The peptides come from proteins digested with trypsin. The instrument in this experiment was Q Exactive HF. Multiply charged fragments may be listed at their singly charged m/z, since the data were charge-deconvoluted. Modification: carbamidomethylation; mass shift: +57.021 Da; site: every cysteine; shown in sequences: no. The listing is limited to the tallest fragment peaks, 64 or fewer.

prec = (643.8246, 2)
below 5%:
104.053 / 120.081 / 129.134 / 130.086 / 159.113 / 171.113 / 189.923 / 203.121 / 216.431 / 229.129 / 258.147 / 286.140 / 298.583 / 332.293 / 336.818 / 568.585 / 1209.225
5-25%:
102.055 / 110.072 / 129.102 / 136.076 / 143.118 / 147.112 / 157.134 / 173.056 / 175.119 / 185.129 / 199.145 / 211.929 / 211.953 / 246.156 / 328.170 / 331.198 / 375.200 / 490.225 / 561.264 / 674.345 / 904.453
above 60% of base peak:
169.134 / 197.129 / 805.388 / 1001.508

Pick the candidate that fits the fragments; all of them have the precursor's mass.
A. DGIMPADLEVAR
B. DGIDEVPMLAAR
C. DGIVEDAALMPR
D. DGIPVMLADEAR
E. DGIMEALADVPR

Candidate D.

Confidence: 99%
Matched peaks: {"immonium E": 102.055, "immonium M": 104.053, "int. GI-CO": 143.118, "int. LA-CO": 157.134, "int. PV-CO": 169.134, "int. GI": 171.113, "b_2": 173.056, "y_1": 175.119, "int. LA": 185.129, "int. PV": 197.129, "y_2-NH3": 229.129, "y_2": 246.156, "a_3": 258.147, "b_3": 286.140, "int. PVM": 328.170, "y_3": 375.200, "y_4": 490.225, "y_5": 561.264, "y_6": 674.345, "y_7": 805.388, "y_8": 904.453, "y_9": 1001.508}